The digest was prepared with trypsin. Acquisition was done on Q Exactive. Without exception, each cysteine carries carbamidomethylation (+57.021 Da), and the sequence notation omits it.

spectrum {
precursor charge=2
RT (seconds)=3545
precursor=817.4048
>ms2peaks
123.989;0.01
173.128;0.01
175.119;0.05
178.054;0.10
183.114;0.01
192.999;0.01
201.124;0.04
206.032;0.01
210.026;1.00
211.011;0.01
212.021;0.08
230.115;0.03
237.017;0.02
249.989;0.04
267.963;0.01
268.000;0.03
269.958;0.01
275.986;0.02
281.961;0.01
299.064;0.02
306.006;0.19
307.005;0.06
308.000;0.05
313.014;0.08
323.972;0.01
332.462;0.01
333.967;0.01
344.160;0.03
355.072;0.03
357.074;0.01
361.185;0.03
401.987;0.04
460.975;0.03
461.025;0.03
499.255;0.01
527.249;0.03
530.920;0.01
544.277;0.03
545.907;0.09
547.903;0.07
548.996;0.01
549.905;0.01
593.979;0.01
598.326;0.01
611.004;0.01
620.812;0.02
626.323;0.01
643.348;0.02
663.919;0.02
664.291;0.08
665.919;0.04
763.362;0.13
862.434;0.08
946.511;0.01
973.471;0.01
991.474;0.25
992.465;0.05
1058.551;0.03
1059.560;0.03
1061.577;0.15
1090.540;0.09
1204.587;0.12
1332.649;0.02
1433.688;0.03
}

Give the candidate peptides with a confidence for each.
VTTQNVEVVSTDADR
Estimated confidence: 0.99

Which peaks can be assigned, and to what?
{"y1": 175.12, "y3": 361.19, "y6": 664.29, "y7": 763.36, "y8": 862.43, "y9": 991.47, "y10": 1090.54, "y11": 1204.59, "y12": 1332.65, "y13": 1433.69, "b2": 201.12, "b5": 544.28, "b6": 643.35, "y3-NH3": 344.16, "y9-H2O": 973.47, "b2-H2O": 183.11, "b5-NH3": 527.25, "b6-NH3": 626.32, "a2": 173.13}

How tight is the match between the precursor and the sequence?
Computed m/z 817.4050, giving -0.3 ppm error.